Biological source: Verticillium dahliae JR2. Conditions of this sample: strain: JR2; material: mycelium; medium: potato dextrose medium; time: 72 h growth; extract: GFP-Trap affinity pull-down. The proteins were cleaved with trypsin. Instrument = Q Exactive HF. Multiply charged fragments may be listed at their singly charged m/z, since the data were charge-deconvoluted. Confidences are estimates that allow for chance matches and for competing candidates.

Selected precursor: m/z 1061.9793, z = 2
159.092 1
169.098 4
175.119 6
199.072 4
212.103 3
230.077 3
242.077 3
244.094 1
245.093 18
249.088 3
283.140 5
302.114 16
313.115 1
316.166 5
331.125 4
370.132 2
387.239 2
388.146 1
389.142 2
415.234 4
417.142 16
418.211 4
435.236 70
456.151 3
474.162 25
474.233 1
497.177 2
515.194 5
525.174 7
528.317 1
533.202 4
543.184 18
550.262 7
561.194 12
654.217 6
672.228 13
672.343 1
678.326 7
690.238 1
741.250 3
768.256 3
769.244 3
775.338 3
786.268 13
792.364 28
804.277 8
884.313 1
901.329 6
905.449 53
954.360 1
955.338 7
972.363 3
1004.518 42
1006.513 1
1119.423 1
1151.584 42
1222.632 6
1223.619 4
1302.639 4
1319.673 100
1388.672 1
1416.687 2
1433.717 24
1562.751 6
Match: FN(-17.03)GDGSENPAFVLNQDPYR (75%)
Observed mass: 2121.944 Da
Matched peaks: 1319.673 -> y11+; 435.236 -> y3+; 905.449 -> y7+; 1004.518 -> y8+; 1151.584 -> y9+; 792.364 -> y6+; 474.162 -> b5+; 1433.717 -> y12+; 543.184 -> b6-H2O+; 245.093 -> b2+; 417.142 -> b4+; 302.114 -> b3+; 786.268 -> b8-H2O+; 672.228 -> b7-H2O+; 561.194 -> b6+; 804.277 -> b8+; 955.338 -> b10-NH3+; 550.262 -> y4+; 678.326 -> y5+; 1222.632 -> y10+; 901.329 -> b9+; 175.119 -> y1+; 1562.751 -> y13+; 316.166 -> int PAF; 283.140 -> int NPA; 1302.639 -> y11-NH3+; 418.211 -> y3-NH3+; 415.234 -> int PAFV; 533.202 -> a6+; 331.125 -> int SEN; 169.098 -> int PA; 972.363 -> b10+; 212.103 -> int NP; 775.338 -> y6-NH3+; 230.077 -> int GDG; 456.151 -> b5-H2O+; 1416.687 -> y12-NH3+; 690.238 -> b7+; 244.094 -> int EN; 313.115 -> int SEN-H2O; 884.313 -> b9-NH3+; 954.360 -> b10-H2O+; 528.317 -> int PAFVL; 388.146 -> int GSEN